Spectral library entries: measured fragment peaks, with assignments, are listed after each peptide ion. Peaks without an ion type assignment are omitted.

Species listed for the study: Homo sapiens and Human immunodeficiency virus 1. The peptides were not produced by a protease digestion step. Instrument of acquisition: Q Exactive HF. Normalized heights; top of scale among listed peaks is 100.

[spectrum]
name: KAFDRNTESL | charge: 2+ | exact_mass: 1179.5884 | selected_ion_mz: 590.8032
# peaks
ion at 84.081, 31 <imm(K-NH3)>
ion at 86.096, 6 <imm(L/I)>
ion at 101.107, 2 <a1>
ion at 120.081, 3 <imm(F)>
ion at 132.102, 4 <y1>
ion at 183.112, 2 <b2-NH3>
ion at 200.139, 3 <b2>
ion at 219.133, 7 <y2>
ion at 462.234, 2 <b4>
ion at 472.732, 2 <b8-H2O^2>
ion at 516.248, 2 <b9-H2O^2>
ion at 581.795, 6 <parent-H2O^2>
ion at 719.366, 3 <y6>
ion at 816.393, 2 <b7-NH3>
ion at 834.390, 3 <y7>
ion at 934.471, 3 <a8>
ion at 945.440, 6 <b8-NH3>
ion at 962.467, 21 <b8>
ion at 981.461, 18 <y8>
ion at 1021.506, 2 <a9>
ion at 1032.475, 4 <b9-NH3>
ion at 1049.497, 15 <b9>
ion at 1052.498, 24 <y9>
ion at 1180.592, 100 <parent>
Certainty: 0.99

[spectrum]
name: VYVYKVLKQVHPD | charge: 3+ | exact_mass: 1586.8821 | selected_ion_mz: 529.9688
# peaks
ion at 136.075, 89 <imm(Y)>
ion at 231.097, 83 <y2>
ion at 235.144, 100 <a2>
ion at 263.138, 43 <b2>
ion at 292.165, 13 <internal YK>
ion at 350.145, 4 <y3-H2O>
ion at 362.207, 4 <b3>
ion at 368.156, 10 <y3>
ion at 391.233, 7 <internal VYK>
ion at 490.302, 11 <internal VYKV>
ion at 493.287, 8 <internal KQVH>
ion at 595.282, 7 <y5>
ion at 653.364, 5 <b5>
ion at 723.377, 17 <y6>
ion at 836.460, 24 <y7>
ion at 935.529, 29 <y8>
ion at 1063.624, 33 <y9>
ion at 1226.684, 43 <y10>
ion at 1325.755, 83 <y11>
ion at 1488.817, 78 <y12>
Certainty: 0.99